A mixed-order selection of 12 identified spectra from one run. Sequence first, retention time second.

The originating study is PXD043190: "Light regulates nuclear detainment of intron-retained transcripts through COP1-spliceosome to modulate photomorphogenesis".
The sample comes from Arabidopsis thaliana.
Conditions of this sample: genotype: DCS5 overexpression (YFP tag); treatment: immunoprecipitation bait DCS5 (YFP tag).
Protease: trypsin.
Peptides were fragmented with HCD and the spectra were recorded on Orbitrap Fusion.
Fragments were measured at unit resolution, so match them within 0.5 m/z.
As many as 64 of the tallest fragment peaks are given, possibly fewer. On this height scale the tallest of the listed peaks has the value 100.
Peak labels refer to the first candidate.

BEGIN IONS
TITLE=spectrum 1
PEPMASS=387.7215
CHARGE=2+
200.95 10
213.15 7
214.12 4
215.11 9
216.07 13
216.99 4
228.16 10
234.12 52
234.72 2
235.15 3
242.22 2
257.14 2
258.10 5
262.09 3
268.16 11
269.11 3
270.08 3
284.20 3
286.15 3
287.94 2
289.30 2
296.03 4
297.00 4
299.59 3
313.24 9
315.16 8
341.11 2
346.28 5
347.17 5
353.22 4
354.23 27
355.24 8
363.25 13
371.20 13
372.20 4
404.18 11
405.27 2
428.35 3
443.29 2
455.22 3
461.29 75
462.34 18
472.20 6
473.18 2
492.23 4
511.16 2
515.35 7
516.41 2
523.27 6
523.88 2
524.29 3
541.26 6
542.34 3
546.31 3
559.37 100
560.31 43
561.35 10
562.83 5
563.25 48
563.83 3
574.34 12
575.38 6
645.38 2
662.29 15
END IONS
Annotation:
y2 234.12
y3 347.17
y4 404.18
y5 461.29
y6 574.34
y7 645.38
b2 200.95
b4 371.20
b6 541.26
y2-H2O 216.07
y5-H2O 443.29
b4-H2O 353.22
b6-H2O 523.27
a3 286.15
b4 isotope 372.20
y4 isotope 405.27
y5 isotope 462.34
y6 isotope 575.38
Proposed sequence: EAIGGISK [99%]
Elution time: 27.7 minutes

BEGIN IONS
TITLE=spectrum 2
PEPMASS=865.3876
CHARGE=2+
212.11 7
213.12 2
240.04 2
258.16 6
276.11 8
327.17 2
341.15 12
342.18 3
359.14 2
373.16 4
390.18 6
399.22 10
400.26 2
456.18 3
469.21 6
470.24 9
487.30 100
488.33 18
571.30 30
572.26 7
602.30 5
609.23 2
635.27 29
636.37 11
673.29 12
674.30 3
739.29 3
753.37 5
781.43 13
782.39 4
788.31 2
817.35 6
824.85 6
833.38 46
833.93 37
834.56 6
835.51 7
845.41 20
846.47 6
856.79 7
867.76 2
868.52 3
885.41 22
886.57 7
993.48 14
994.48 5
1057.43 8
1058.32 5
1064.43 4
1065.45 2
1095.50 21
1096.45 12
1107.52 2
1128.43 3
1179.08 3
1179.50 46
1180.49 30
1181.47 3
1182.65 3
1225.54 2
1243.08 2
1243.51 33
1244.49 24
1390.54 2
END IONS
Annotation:
y2 276.11
y3 390.18
y4 487.30
y5 602.30
y6 673.29
y7 788.31
y8 885.41
y10 1095.50
b5 635.27
b7 845.41
b9 1057.43
b10 1128.43
b11 1243.51
y2-H2O 258.16
y4-H2O 469.21
y4-NH3 470.24
b11-H2O 1225.54
a7 817.35
y4 isotope 488.33
b5 isotope 636.37
y6 isotope 674.30
b7 isotope 846.47
y8 isotope 886.57
b9 isotope 1058.32
y10 isotope 1096.45
b11 isotope 1244.49
Proposed sequence: SM(ox)REDPLPDADPNEK [99%]
Elution time: 32.0 minutes

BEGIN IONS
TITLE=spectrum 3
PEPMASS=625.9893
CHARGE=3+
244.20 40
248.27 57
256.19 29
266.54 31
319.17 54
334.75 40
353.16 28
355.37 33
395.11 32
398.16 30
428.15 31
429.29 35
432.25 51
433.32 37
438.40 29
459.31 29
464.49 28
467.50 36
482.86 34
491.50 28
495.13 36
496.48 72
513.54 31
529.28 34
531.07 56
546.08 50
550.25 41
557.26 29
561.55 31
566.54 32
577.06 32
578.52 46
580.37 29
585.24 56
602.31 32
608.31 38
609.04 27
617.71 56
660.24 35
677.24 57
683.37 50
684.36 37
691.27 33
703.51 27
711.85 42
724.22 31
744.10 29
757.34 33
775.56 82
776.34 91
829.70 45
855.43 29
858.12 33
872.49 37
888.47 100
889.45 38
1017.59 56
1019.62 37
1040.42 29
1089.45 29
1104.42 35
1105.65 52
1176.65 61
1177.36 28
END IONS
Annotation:
y2 248.27
y3 319.17
y4 432.25
y6 660.24
y7 775.56
y8 888.47
y9 1017.59
y10 1104.42
b5 428.15
b7 602.31
b11 2+ 495.13
b13 2+ 609.04
y8 isotope 889.45
Proposed sequence: AVADASSVASELDEVLATK [99%]
Elution time: 74.6 minutes

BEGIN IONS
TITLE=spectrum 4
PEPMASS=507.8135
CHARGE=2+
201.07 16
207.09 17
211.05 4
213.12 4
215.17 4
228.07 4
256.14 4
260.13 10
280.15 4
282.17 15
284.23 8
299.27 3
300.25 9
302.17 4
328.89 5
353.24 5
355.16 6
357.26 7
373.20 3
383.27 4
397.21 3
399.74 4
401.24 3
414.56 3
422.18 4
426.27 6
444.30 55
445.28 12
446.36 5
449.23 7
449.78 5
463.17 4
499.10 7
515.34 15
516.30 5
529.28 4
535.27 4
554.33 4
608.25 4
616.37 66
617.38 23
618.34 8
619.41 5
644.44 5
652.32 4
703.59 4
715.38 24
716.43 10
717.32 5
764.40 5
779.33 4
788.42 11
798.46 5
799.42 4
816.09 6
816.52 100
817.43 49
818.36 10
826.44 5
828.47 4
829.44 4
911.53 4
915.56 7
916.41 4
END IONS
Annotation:
y2 260.13
y4 444.30
y5 515.34
y6 616.37
y7 715.38
y8 816.52
y9 915.56
b3 300.25
y4-H2O 426.27
y8-H2O 798.46
b3-H2O 282.17
y4 isotope 445.28
y5 isotope 516.30
y6 isotope 617.38
y7 isotope 716.43
y8 isotope 817.43
y9 isotope 916.41
Proposed sequence: VVTVTAPSLK [99%]
Elution time: 43.2 minutes

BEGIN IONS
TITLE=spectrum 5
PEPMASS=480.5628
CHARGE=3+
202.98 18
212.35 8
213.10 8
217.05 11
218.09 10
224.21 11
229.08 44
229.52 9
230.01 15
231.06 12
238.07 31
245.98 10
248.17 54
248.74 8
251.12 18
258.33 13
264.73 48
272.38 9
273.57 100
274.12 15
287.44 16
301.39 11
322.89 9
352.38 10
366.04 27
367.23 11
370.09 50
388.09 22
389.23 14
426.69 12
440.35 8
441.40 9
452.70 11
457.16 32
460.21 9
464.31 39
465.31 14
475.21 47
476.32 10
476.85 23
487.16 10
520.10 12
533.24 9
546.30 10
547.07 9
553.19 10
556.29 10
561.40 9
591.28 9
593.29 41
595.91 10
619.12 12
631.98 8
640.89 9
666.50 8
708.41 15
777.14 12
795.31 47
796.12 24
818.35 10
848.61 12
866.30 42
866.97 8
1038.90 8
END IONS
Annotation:
y2 248.17
y4 464.31
y5 593.29
y6 708.41
y7 795.31
y8 866.30
b2 251.12
b3 388.09
b4 475.21
b4 2+ 238.07
b3-H2O 370.09
b4-H2O 457.16
b5-H2O 556.29
a5 546.30
y4 isotope 465.31
b4 isotope 476.32
y7 isotope 796.12
Proposed sequence: HLHSVASDETDTK [99%]
Elution time: 18.3 minutes

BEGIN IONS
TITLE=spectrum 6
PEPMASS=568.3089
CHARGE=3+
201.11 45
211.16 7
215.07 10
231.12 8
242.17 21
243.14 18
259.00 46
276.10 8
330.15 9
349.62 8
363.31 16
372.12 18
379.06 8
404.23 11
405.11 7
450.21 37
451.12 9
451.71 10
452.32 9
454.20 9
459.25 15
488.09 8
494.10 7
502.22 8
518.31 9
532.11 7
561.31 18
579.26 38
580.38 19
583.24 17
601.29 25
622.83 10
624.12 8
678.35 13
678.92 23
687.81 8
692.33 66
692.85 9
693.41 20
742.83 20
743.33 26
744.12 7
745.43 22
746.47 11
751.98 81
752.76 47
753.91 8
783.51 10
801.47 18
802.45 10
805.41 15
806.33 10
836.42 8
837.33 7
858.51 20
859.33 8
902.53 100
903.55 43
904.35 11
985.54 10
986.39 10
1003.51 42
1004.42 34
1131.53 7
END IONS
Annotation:
y2 276.10
y3 363.31
y4 450.21
y5 579.26
y6 692.33
y7 805.41
y8 902.53
y8 2+ 451.71
y9 1003.51
y9 2+ 502.22
y10 1131.53
y11 2+ 622.83
y12 2+ 687.81
y13 2+ 751.98
b2 201.11
b3 330.15
b4 459.25
b7 801.47
y9-H2O 985.54
y12-H2O 2+ 678.35
y4 isotope 451.12
b7 isotope 802.45
y7 isotope 806.33
y8 isotope 903.55
y9 isotope 1004.42
Proposed sequence: SLEELKTPLLESSEK [99%]
Elution time: 52.7 minutes

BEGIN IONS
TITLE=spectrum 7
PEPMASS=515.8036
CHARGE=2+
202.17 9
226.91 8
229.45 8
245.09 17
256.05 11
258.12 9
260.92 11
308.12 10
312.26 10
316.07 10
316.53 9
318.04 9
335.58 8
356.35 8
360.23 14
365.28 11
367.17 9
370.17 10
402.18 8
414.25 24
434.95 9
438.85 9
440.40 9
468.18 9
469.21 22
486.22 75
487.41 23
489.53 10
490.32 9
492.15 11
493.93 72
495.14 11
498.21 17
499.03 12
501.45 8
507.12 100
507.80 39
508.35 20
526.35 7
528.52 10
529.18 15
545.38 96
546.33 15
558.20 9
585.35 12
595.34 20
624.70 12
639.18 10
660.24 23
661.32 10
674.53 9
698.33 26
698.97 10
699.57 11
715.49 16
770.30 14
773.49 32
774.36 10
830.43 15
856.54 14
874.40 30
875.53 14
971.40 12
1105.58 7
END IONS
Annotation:
y5 545.38
y6 660.24
y7 773.49
y8 874.40
b2 258.12
b4 486.22
b5 585.35
b6 698.33
b8 856.54
y2-NH3 245.09
y3-NH3 316.07
b4-H2O 468.18
b4-NH3 469.21
precursor-H2O 2+ 507.12
b4 isotope 487.41
y5 isotope 546.33
y6 isotope 661.32
y7 isotope 774.36
y8 isotope 875.53
Proposed sequence: RTIDVIASR [99%]
Elution time: 31.4 minutes

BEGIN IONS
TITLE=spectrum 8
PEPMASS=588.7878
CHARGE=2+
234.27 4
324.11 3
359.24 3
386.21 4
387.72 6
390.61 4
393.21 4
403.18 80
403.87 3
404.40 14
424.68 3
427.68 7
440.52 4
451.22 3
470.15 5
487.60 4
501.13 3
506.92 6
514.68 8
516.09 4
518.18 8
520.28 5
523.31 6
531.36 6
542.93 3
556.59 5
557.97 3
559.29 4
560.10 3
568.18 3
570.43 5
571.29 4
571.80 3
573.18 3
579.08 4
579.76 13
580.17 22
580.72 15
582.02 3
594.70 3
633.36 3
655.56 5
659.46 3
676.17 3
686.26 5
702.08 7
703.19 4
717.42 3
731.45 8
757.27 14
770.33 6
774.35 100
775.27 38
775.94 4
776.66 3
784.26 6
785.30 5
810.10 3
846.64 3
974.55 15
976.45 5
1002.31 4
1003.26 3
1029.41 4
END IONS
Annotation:
y3 403.18
y4 518.18
y6 784.26
b3 393.21
b6 774.35
y3-NH3 386.21
y4-NH3 501.13
b6-NH3 757.27
a8 974.55
precursor-H2O 2+ 579.76
precursor-NH3 2+ 580.72
b6 isotope 775.27
Proposed sequence: RVHHEDPMR [95%]
Elution time: 15.5 minutes

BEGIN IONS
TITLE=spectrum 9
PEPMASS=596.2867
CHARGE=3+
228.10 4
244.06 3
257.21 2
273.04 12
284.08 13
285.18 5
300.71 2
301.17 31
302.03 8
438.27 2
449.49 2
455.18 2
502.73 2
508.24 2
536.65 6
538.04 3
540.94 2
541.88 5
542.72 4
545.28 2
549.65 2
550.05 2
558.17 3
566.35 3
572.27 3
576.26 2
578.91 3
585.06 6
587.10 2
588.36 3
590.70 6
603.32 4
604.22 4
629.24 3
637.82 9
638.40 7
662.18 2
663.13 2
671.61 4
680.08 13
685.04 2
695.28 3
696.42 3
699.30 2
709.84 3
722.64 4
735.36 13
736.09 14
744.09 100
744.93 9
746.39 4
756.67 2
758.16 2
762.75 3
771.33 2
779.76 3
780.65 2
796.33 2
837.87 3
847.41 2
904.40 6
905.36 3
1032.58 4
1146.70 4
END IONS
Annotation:
y7 847.41
y8 904.40
y9 1032.58
y10 1146.70
y11 2+ 637.82
y12 2+ 695.28
y13 2+ 744.09
b2 301.17
b4 2+ 257.21
b2-NH3 284.08
a2 273.04
y13-NH3 2+ or y13-H2O 2+ 735.36
y8 isotope 905.36
Proposed sequence: YHPDKNQGNEEATRK [99%]
Elution time: 15.9 minutes

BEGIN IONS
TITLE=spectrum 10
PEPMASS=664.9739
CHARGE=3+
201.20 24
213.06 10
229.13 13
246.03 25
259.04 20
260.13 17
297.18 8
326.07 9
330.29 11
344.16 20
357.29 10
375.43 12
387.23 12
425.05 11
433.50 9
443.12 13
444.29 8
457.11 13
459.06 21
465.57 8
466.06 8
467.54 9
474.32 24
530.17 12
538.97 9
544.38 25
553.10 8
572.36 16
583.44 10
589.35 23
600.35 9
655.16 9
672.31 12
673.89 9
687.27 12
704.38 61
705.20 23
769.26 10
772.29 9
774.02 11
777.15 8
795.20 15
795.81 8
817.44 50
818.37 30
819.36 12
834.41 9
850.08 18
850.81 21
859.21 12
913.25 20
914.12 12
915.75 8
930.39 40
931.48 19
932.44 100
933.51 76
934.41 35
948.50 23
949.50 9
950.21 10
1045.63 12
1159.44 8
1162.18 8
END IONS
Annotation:
y4 474.32
y5 589.35
y6 704.38
y7 817.44
y9 1045.63
y14 2+ 795.20
y15 2+ 859.21
b8 948.50
y2-NH3 229.13
b8-H2O 930.39
b8-H2O 2+ 465.57
b10-NH3 1159.44
y8 or y16 2+ 932.44
y6 isotope 705.20
y7 isotope 818.37
b8-H2O isotope 931.48
b8 isotope 949.50
Proposed sequence: EM(ox)QGKENDIDLDDVEVK [99%]
Elution time: 43.9 minutes

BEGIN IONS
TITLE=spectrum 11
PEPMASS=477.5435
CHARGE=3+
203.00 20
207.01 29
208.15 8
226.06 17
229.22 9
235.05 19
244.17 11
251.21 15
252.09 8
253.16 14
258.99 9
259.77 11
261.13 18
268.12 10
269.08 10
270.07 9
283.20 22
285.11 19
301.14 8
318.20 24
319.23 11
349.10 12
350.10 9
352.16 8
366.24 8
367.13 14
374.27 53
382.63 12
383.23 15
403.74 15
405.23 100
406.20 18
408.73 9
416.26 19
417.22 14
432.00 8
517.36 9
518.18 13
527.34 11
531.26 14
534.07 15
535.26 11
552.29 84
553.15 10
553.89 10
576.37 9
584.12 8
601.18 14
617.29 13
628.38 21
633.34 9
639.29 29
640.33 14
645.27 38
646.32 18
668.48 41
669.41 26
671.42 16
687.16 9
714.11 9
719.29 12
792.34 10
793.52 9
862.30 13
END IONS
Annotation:
y2 261.13
y3 318.20
y4 405.23
y5 552.29
y6 639.29
b3 416.26
b4 531.26
b5 645.27
b6 792.34
y2-NH3 244.17
y3-NH3 301.14
a5 617.29
y4 isotope 406.20
y5 isotope 553.15
y6 isotope 640.33
b5 isotope 646.32
Proposed sequence: FMHDNFSFSGNK [99%]
Elution time: 43.0 minutes

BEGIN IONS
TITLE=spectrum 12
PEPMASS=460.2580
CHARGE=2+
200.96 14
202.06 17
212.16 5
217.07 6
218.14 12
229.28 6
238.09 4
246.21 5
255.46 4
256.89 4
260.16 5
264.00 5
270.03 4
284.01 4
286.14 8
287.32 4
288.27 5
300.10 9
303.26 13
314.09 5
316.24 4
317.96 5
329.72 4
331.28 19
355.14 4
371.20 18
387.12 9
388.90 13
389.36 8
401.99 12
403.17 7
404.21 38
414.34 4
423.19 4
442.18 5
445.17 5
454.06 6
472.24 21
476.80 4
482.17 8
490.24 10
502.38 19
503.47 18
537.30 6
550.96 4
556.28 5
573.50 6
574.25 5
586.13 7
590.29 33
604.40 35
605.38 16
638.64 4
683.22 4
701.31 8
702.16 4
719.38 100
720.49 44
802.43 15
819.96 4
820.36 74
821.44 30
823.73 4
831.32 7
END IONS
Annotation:
y2 218.14
y3 331.28
y6 604.40
y7 719.38
y8 820.36
b2 200.96
b3 316.24
y7-H2O 701.31
y8-H2O 802.43
a3 288.27
a5 490.24
y8-H2O 2+ or y4 401.99
y6 isotope 605.38
y7-H2O isotope 702.16
y7 isotope 720.49
y8 isotope 821.44
Proposed sequence: VTDTTALAK [99%]
Elution time: 25.9 minutes